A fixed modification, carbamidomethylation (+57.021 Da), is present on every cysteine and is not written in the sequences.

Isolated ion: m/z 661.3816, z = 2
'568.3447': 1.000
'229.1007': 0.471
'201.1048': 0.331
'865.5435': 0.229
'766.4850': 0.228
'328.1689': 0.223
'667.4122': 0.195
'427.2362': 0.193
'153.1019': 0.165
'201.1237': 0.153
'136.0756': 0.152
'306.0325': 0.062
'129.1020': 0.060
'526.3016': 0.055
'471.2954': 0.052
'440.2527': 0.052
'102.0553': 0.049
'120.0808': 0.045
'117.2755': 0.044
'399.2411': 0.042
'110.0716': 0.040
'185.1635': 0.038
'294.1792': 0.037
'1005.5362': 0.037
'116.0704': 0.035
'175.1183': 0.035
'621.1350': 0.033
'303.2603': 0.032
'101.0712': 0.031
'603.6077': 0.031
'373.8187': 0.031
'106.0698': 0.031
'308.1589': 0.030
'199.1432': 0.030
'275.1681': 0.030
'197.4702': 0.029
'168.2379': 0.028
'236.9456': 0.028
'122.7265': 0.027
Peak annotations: 102.06 is a1; 129.10 is y1-18; 199.14 is internal-VV; 201.10 is internal-PM-28; 201.12 is a2; 229.10 is internal-PM; 275.17 is y3; 294.18 is internal-VPP; 308.16 is b3-18; 328.17 is internal-VPM; 427.24 is internal-VPMV; 471.30 is y5; 526.30 is internal-PMVVV; 568.34 is y6; 667.41 is y7; 766.49 is y8; 865.54 is y9
Peptide candidates:
  EVPMVVVPPVGAK, probability 99%
Calculated monoisotopic mass: 1320.7475 Da; Mass error: +0.8 ppm; Cleavages seen: 6 of 12; Protein match: Ribosome-binding protein 1 (RRBP1, Q9P2E9); Protein's organism: Homo sapiens; Observed mass: 1320.749 Da; Order not shown by the fragments: E1-M4, P9-V10, G11-K13

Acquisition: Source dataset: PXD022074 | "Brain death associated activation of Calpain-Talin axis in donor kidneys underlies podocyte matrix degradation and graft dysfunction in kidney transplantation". The sample analysed here came from Homo sapiens. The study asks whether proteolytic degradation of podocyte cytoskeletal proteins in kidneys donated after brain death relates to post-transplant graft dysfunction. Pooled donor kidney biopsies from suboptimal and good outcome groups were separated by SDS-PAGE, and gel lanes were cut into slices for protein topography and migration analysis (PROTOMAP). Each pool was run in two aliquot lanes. Conditions of this sample: run type: fraction series; material: kidney cortex biopsy, pooled; fraction: gel slice 05. Proteins were digested with trypsin. Run on Q Exactive HF.